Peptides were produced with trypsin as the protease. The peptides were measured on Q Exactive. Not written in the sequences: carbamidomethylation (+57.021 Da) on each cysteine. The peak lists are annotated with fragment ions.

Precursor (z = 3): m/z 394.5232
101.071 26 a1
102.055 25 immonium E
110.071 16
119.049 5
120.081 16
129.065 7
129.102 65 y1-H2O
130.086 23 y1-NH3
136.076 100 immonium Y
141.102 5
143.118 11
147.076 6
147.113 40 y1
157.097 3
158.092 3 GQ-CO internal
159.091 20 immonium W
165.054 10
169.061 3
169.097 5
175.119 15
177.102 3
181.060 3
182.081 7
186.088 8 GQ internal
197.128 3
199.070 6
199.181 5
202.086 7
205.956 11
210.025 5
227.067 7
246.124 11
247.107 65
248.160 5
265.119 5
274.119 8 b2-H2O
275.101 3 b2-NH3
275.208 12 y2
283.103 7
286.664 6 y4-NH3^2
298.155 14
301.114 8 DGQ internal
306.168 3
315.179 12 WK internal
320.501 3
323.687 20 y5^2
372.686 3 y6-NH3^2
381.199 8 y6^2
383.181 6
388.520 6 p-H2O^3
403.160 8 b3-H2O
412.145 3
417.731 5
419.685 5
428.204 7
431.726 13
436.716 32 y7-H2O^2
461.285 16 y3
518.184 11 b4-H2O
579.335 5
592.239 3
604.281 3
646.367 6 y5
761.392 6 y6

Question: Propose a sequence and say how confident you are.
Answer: QYEDGQWKK
Confidence in the match: 0.99

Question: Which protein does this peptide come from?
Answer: Myosin phosphatase Rho-interacting protein (Mprip, P97434), residues 396 to 404; the same sequence is also encoded elsewhere (other genes: 2).

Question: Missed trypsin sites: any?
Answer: Uncut after K8; total 1.

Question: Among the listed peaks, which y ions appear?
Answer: y1, y2, y3, y5 and y6.

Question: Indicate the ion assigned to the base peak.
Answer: Peak at m/z 136.076, assigned immonium Y: the immonium ion of tyrosine.